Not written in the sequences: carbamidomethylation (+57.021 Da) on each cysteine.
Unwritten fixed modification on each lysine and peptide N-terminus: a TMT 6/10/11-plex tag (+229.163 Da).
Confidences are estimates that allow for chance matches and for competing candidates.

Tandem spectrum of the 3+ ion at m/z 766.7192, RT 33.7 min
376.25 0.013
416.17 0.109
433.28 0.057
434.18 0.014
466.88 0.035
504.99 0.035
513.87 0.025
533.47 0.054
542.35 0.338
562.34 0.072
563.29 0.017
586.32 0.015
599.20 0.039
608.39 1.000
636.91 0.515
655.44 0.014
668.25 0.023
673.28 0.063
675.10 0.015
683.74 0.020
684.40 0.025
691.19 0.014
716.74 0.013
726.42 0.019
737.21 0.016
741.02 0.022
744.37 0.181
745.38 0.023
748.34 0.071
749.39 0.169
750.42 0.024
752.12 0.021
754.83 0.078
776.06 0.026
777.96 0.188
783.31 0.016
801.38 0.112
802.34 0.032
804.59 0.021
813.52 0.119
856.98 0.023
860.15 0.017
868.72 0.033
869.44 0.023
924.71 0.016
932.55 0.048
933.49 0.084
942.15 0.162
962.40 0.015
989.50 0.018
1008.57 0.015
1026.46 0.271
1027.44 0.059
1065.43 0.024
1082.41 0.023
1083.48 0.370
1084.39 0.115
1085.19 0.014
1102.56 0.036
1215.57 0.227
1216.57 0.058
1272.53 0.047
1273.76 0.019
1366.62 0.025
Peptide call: GEP(+15.99)GSAGPQGP(+15.99)P(+15.99)GPSGEEGK
Posterior probability: 0.75
Next best: none
Neutral mass: 2297.136 Da
Identified fragments: 608.39 (y10++), 636.91 (y11++), 1083.48 (b10), 542.35 (b10++), 1026.46 (b9), 1215.57 (y10), 777.96 (y14++), 744.37 (b6), 749.39 (y13++), 942.15 (y18++), 813.52 (y15++), 1084.39 (b10 M+1), 801.38 (b7), 416.17 (b2), 933.49 (b18++), 562.34 (y3), 748.34 (y5), 673.28 (b5), 1027.44 (b9 M+1), 1216.57 (y10 M+1), 433.28 (y2), 932.55 (y7), 1272.53 (y11), 1102.56 (y9), 466.88 (y7++), 802.34 (b7 M+1), 776.06 (b15++), 1366.62 (b13), 745.38 (b6 M+1), 856.98 (y16++), 683.74 (b13++), 989.50 (y8), 563.29 (y3 M+1), 434.18 (y2 M+1), 376.25 (y1)

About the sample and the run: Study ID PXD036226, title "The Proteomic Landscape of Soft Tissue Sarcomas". The sample under study is from Homo sapiens. Sample conditions: material: formalin-fixed paraffin-embedded tumour tissue; clinical group: soft tissue sarcoma; mixed: 10 sarcoma patient samples plus pooled reference; fraction: high-pH fraction 05. The enzyme used for digestion was trypsin. Instrument and fragmentation method: Orbitrap Fusion Lumos, CID. Fragment masses are of low resolution, good to about 0.5 m/z.